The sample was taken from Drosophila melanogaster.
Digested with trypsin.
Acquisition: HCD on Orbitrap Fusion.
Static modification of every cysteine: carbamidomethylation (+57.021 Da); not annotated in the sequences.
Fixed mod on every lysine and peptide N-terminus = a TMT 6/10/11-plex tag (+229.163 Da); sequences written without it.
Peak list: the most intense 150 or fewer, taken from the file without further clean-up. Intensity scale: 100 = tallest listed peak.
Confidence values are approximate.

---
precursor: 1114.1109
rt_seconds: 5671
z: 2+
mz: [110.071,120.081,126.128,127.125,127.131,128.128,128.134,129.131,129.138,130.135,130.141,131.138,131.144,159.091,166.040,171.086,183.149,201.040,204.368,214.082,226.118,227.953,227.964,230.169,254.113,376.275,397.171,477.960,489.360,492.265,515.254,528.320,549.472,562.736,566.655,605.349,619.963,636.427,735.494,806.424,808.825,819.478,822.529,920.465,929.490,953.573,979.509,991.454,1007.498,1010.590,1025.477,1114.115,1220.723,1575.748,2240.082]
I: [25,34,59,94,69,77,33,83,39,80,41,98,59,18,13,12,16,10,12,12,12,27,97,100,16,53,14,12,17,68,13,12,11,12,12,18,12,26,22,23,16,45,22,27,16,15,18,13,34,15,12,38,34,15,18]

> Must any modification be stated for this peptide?
No, none.

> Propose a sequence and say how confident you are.
FDLSNNSPLGMSVFLK
Est. probability: 0.99

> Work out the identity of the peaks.
376.275 y1 +K, 489.360 y2 +L, 636.427 y3 +F, 735.494 y4 +V, 822.529 y5 +S, 953.573 y6 +M, 1010.590 y7 +G, 1220.723 y9 +PL, 492.265 b2 +FD, 605.349 b3 +L, 806.424 b5 +SN, 920.465 b6 +N, 1007.498 b7 +S, 979.509 a7, 1114.115 p 2+, 120.081 imm(F), 230.169 intact tag, 126.128 reporter ion, 127.125 reporter ion, 127.131 reporter ion, 128.128 reporter ion, 128.134 reporter ion, 129.131 reporter ion, 129.138 reporter ion, 130.135 reporter ion, 130.141 reporter ion, 131.138 reporter ion, 131.144 reporter ion